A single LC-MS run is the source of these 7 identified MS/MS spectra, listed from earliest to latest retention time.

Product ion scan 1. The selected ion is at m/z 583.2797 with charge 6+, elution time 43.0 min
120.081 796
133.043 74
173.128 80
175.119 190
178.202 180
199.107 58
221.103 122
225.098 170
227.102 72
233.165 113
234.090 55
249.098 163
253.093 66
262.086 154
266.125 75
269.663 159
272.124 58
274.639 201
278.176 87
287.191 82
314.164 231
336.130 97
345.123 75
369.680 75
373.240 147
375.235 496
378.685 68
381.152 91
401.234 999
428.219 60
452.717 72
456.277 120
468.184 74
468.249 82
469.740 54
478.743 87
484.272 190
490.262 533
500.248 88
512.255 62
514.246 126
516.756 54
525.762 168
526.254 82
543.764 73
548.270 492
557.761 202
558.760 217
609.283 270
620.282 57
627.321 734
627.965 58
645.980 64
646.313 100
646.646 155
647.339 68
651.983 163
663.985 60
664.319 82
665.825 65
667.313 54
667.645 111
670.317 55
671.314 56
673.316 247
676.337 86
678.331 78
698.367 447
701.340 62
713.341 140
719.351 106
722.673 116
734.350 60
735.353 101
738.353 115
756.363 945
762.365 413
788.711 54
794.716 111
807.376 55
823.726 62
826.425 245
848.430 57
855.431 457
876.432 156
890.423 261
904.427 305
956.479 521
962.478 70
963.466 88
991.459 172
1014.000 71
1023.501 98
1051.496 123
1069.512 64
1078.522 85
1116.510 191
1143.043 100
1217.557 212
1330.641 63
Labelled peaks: 401.23 [b2]; 756.36 [y6]; 120.08 [imm. F]; 627.32 [y5]; 490.26 [y4]; 956.48 [y8]; 375.24 [y3]; 548.27 [b3]; 855.43 [y7]; 698.37 [b5-CH4SO]; 762.37 [b5]; 609.28 [y10++]; 890.42 [b6]; 673.32 [b16+++]; 826.43 [b6-CH4SO]; 314.16 [y5++]; 558.76 [y9++]; 1217.56 [y10]; 557.76 [b8++]; 1116.51 [y9]; 175.12 [y1]; 484.27 [b3-CH4SO]; 225.10 [internal-HS]; 262.09 [internal-NM(ox)]; 373.24 [a2]; 514.25 [b7++]; 738.35 [y6-H2O]; 381.15 [internal-DQH]; 478.74 [y8++]; 287.19 [b1]; 266.13 [internal-QH]; 369.68 [y6-H2O++]; 468.18 [internal-DQHS]; 133.04 [imm. C(cam)]; 227.10 [internal-PE]; 378.69 [y6++]; 647.34 [b4]; 253.09 [internal-HD]; 665.83 [y11++]; 1069.51 [y18-NH3++]; 1330.64 [y11]; 428.22 [y7++]; 199.11 [internal-PE-CO]; 234.09 [internal-NM(ox)-CO]; 670.32 [internal-PEEGTR]; 469.74 [y8-H2O++]
Peptide call: (tmt)-GNM(ox)VDQHSPEEGTRPHFITC(cam)TVEHDSIR - 0.99

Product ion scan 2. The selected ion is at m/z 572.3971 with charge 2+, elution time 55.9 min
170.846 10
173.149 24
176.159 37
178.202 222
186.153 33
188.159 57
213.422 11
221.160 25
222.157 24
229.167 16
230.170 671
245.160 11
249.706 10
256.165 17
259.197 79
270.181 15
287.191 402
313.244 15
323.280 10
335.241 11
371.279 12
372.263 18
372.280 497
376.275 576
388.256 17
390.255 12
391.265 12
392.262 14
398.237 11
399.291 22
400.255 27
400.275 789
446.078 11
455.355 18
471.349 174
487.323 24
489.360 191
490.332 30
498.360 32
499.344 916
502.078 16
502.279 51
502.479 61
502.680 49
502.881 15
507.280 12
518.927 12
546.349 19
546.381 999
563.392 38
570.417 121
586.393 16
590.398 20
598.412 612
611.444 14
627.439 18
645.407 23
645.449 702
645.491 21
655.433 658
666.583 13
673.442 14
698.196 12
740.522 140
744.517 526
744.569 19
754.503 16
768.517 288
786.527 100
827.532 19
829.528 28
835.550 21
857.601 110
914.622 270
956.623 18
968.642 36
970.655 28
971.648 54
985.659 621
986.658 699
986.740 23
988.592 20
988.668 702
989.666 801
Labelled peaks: 546.38 [y3]; 499.34 [b3]; 400.28 [b2]; 645.45 [y4]; 230.17 [cleaved tag]; 655.43 [b5]; 598.41 [b4]; 376.28 [y1]; 744.52 [y5]; 372.28 [a2]; 287.19 [b1]; 768.52 [b6]; 489.36 [y2]; 471.35 [a3]; 740.52 [a6]; 570.42 [a4]; 857.60 [y6]; 259.20 [a1]; 563.39 [precursor-H2O++]; 627.44 [y4-H2O]; 256.17 [internal-VVG]; 270.18 [internal-VGI]
Peptide call: (tmt)-GIVVGIK(tmt) - 0.99

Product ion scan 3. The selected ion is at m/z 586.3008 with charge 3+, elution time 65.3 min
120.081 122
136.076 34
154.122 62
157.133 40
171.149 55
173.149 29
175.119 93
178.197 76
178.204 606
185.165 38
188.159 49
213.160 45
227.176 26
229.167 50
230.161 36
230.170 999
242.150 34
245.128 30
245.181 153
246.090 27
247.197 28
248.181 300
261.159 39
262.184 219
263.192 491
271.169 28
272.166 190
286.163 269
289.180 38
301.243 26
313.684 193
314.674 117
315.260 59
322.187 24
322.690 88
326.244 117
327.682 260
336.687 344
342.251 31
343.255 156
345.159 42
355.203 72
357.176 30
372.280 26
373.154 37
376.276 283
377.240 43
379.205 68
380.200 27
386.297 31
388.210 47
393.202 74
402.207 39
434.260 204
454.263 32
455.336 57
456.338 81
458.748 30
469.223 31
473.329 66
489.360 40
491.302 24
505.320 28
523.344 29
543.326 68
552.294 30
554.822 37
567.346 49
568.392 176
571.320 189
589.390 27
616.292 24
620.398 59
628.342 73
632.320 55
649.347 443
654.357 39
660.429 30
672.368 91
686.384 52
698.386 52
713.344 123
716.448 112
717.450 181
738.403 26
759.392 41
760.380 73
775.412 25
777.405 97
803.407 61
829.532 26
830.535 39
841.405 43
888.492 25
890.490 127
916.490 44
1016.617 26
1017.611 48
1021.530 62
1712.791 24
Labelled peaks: 230.17 [cleaved tag]; 649.35 [y5-CH4SO]; 336.69 [b4++]; 286.16 [b3++]; 327.68 [b4-H2O++]; 434.26 [b2]; 571.32 [b3]; 890.49 [y7-CH4SO]; 713.34 [y5]; 120.08 [imm. F]; 777.41 [y6-CH4SO]; 175.12 [y1]; 672.37 [b4]; 393.20 [b5-H2O++]; 543.33 [a3]; 1021.53 [y8-CH4SO]; 803.41 [b5]; 916.49 [b6]; 377.24 [b1]; 841.41 [y6]; 654.36 [b4-H2O]; 402.21 [b5++]; 469.22 [y3]; 357.18 [y5++]; 552.29 [y4-CH4SO]; 458.75 [b6++]; 775.41 [a5]; 888.49 [a6]; 322.19 [y2]; 616.29 [y4]
Peptide call: (tmt)-FGHTMLQPFM(ox)FR - 0.99

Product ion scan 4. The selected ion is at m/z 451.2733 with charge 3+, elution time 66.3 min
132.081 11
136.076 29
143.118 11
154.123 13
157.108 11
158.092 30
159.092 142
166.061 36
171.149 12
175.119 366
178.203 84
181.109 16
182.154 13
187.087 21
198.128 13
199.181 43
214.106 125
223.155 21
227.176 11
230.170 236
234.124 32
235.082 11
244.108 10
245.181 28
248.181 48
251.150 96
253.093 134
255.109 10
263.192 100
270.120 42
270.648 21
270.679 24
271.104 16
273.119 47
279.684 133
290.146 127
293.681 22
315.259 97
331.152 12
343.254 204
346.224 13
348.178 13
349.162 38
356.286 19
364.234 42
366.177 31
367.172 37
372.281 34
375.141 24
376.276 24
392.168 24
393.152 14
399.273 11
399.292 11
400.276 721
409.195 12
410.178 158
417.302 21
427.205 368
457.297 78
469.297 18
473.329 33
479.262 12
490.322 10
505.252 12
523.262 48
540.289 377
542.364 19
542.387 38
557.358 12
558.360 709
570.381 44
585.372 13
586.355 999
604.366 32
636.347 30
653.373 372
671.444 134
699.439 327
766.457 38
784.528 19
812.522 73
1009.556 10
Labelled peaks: 586.36 [b3]; 400.28 [b2]; 558.36 [a3]; 540.29 [y4]; 653.37 [y5]; 427.21 [y3]; 175.12 [y1]; 699.44 [b4]; 230.17 [cleaved tag]; 343.25 [b1]; 410.18 [y3-NH3]; 159.09 [imm. W]; 253.09 [internal-HD]; 671.44 [a4]; 290.15 [y2]; 214.11 [y3++]; 315.26 [a1]; 251.15 [internal-IH]; 812.52 [b5]; 523.26 [y4-NH3]; 273.12 [y2-NH3]; 199.18 [internal-IL-CO]; 364.23 [internal-LIH]; 766.46 [y6]; 372.28 [a2]; 366.18 [internal-IHD]; 158.09 [y1-NH3]; 636.35 [y5-NH3]; 223.16 [internal-IH-CO]; 270.65 [y4++]; 784.53 [a5]; 479.26 [internal-LIHD]; 409.20 [y3-H2O]; 157.11 [y1-H2O]; 227.18 [internal-IL]; 1009.56 [y8]; 244.11 [internal-GW]
Peptide call: (tmt)-LGWILIHDR - 0.99

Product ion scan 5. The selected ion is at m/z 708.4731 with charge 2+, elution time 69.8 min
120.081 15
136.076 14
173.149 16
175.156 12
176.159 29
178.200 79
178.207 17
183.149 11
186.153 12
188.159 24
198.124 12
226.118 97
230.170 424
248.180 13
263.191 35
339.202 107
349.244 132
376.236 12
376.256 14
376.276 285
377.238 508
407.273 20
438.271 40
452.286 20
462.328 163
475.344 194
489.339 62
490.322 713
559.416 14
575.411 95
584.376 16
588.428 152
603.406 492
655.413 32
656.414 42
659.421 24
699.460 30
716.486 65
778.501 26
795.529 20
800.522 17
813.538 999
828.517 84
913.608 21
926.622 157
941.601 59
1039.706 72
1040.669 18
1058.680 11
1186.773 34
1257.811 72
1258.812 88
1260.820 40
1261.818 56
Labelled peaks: 813.54 [y5]; 490.32 [b2]; 377.24 [b1]; 603.41 [b3]; 230.17 [cleaved tag]; 376.28 [y1]; 475.34 [y2]; 462.33 [a2]; 926.62 [y6]; 588.43 [y3]; 349.24 [a1]; 339.20 [internal-IPQ]; 226.12 [internal-PQ]; 575.41 [a3]; 828.52 [b5]; 1039.71 [y7]; 716.49 [y4]; 941.60 [b6]; 438.27 [internal-PQIV]; 913.61 [a6]; 407.27 [y5++]; 452.29 [internal-IIPQ]; 1040.67 [b7]; 800.52 [a5]; 120.08 [imm. F]; 198.12 [internal-PQ-CO]
Peptide call: (tmt)-FIIPQIVK(tmt) - 0.99

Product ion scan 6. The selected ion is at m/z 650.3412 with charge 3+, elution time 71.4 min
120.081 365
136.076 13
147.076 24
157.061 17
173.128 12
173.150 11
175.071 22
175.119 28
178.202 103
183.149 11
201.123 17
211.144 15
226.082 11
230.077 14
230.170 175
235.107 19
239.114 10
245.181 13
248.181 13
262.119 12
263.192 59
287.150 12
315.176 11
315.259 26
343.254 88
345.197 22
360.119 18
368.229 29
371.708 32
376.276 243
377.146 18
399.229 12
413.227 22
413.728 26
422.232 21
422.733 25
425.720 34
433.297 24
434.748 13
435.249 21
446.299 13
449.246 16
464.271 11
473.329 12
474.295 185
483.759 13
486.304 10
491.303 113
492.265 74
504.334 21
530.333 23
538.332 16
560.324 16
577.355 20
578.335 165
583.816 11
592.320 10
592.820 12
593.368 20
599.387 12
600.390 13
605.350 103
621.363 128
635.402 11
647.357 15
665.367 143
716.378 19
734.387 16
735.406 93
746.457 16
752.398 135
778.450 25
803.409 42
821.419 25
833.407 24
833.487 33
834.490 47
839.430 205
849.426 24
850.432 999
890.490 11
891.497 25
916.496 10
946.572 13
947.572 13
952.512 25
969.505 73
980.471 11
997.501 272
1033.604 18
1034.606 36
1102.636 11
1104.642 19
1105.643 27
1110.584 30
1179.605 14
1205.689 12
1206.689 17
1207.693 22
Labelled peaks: 850.43 [b5]; 120.08 [imm. F]; 997.50 [b6]; 376.28 [y1]; 839.43 [y6]; 474.30 [b2]; 230.17 [cleaved tag]; 578.34 [y3]; 665.37 [y4]; 752.40 [y5]; 621.36 [b3]; 491.30 [y2]; 735.41 [b4]; 343.25 [b1]; 969.51 [a6]; 1110.58 [b7]; 315.26 [a1]; 952.51 [y7]; 821.42 [y6-H2O]; 833.41 [b5-NH3]; 147.08 [internal-SS-CO]; 175.07 [internal-SS]; 593.37 [a3]; 377.15 [internal-FND]; 157.06 [internal-SS-H2O]; 201.12 [internal-LS]; 734.39 [y5-H2O]; 560.32 [y3-H2O]; 647.36 [y4-H2O]; 230.08 [internal-ND]; 1179.61 [b8-H2O]; 446.30 [a2]; 173.13 [internal-LS-CO]; 262.12 [internal-FN]; 980.47 [b6-NH3]
Peptide call: (tmt)-LMFNDFLSSSSDK(tmt) - 0.99

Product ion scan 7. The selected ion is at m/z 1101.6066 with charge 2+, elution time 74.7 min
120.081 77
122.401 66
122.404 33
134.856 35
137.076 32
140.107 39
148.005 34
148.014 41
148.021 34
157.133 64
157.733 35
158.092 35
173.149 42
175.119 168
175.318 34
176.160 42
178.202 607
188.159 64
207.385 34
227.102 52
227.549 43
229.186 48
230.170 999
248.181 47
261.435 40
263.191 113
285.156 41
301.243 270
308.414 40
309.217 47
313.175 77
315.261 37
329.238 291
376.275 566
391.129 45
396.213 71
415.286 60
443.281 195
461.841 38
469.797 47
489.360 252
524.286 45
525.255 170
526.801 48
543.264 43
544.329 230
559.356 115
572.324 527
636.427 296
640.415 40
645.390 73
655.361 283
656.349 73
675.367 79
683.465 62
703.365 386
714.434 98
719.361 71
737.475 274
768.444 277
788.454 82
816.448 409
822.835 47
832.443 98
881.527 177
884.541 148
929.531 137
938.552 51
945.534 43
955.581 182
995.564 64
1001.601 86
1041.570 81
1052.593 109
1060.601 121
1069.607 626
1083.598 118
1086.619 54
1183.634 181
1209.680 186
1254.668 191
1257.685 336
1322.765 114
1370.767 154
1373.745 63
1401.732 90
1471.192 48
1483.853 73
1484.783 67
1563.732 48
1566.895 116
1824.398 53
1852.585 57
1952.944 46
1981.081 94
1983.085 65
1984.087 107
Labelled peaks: 230.17 [cleaved tag]; 1069.61 [precursor-CH4SO++]; 376.28 [y1]; 572.32 [b3]; 1257.69 [y10]; 636.43 [y3]; 329.24 [b1]; 655.36 [b4-CH4SO]; 768.44 [b5-CH4SO]; 737.48 [y4]; 301.24 [a1]; 489.36 [y2]; 544.33 [a3]; 443.28 [b2]; 1254.67 [b11-CH4SO]; 955.58 [y6]; 1183.63 [y9-NH3]; 881.53 [b6-CH4SO]; 1370.77 [y11]; 884.54 [y5]; 1566.90 [y13-CH4SO]; 1052.59 [b9-CH4SO]; 832.44 [b5]; 1401.73 [b12-CH4SO]; 120.08 [imm. F]; 1483.85 [y12]; 719.36 [b4]; 415.29 [a2]; 1086.62 [y7]; 938.55 [y6-NH3]; 391.13 [internal-NEM(ox)]; 945.53 [b6]; 285.16 [internal-IGGG]
Peptide call: (tmt)-VNEM(ox)IIGGGMAFTFLK(tmt) - 0.99

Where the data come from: The material is from Mus musculus. Recorded for this sample: run type: fraction series; material: liver; genotype: Hlcs floxed; time: 24 h fasted; tmt mix: eGFP-injected control and iCre-injected Hlcs liver knockout; fraction: 24. Digestion of the proteins employed trypsin. These are HCD spectra acquired on Orbitrap Fusion Lumos.